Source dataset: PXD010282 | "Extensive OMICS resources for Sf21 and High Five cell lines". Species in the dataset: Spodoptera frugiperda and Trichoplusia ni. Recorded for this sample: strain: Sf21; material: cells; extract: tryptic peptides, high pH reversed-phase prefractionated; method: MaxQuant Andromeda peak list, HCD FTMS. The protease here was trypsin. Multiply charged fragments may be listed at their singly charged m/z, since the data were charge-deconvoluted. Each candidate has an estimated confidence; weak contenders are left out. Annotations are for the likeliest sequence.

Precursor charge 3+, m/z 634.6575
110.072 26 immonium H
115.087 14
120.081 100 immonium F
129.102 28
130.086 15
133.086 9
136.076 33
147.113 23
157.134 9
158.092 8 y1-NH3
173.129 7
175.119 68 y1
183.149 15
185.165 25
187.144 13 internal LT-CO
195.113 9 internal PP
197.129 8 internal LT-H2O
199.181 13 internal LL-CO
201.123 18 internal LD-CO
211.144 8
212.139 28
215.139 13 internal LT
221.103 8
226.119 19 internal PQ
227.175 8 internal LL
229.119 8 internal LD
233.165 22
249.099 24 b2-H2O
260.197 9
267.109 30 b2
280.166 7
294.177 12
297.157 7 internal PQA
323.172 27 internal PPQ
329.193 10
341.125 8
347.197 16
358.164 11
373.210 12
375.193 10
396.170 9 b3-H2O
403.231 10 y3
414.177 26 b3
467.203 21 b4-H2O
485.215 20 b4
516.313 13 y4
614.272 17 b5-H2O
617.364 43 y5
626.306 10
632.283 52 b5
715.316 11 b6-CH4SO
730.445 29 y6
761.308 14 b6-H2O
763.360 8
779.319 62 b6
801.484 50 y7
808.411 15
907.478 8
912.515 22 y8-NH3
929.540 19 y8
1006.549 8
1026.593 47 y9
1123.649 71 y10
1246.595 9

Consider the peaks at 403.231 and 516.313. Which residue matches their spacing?
The two peaks differ by 113.082; this matches leucine or isoleucine (L/I), residue mass 113.084.

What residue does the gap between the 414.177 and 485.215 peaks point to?
The gap is 71.038, which matches alanine (A), residue mass 71.037.

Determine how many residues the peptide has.
16 amino acid residues.

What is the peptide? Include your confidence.
EHFAFM[Oxidation]PPQALTLLDR [confident]

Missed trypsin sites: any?
None present.

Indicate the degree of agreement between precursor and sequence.
Theory gives m/z 634.6575; the error is then +0.1 ppm.